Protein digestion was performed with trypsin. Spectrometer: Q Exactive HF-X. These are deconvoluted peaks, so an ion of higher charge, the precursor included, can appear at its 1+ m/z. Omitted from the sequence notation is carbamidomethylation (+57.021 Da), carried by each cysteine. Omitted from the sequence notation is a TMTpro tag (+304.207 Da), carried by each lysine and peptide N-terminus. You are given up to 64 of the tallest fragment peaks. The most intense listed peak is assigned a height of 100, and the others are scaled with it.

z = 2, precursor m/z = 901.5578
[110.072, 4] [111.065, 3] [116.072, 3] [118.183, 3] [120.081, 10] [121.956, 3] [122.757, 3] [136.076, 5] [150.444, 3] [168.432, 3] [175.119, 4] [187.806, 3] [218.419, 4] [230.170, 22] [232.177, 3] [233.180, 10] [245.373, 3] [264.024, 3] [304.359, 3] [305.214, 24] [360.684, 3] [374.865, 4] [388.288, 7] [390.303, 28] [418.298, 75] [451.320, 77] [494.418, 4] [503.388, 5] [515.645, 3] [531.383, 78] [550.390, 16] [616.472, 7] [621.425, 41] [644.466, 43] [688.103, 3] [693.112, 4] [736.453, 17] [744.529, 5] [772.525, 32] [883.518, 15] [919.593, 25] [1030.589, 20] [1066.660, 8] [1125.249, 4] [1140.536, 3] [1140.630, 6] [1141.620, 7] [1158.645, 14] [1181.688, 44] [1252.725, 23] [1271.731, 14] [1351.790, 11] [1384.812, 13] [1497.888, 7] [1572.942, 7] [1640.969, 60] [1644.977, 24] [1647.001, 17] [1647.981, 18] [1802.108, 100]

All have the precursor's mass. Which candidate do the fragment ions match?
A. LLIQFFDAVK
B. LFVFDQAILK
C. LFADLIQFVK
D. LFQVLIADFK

A. Matched b and y fragment ions: 18 for A, 4 for B, 6 for C and 4 for D.

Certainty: 99%
What each peak is: 120.081 [imm. F], 305.214 [cleaved tag], 390.303 [a_1], 418.298 [b_1], 451.320 [y_1], 503.388 [a_2], 531.383 [b_2], 550.390 [y_2], 616.472 [a_3], 621.425 [y_3], 644.466 [b_3], 736.453 [y_4], 744.529 [a_4], 772.525 [b_4], 883.518 [y_5], 919.593 [b_5], 1030.589 [y_6], 1066.660 [b_6], 1140.630 [y_7-H2O], 1141.620 [y_7-NH3], 1158.645 [y_7], 1181.688 [b_7], 1252.725 [b_8], 1271.731 [y_8], 1351.790 [b_9], 1384.812 [y_9], 1802.108 [parent]